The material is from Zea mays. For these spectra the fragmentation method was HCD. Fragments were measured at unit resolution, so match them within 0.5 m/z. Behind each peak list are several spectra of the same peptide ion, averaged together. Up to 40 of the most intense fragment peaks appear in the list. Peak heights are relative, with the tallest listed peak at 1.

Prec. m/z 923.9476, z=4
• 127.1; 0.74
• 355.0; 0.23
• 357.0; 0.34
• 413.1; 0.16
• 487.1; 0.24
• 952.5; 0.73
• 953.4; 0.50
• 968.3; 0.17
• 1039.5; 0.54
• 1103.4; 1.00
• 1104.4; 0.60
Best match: VWAETFYAM[+15.9949]AENNVM[+15.9949]FEGILLKPSM[+15.9949]VTPGAEAK
Confidence in the match: tentative, 55%
Could also be: something unlisted - tentative, 45%
Peak annotations:
• 127.1; 0.74 <none>
• 355.0; 0.23 <none>
• 357.0; 0.34 <b(3)>
• 413.1; 0.16 <none>
• 487.1; 0.24 <none>
• 952.5; 0.73 <y(18) 2+>
• 953.4; 0.50 <none>
• 968.3; 0.17 <b(8)>
• 1039.5; 0.54 <none>
• 1103.4; 1.00 <y(11)>
• 1104.4; 0.60 <y(11) iso1>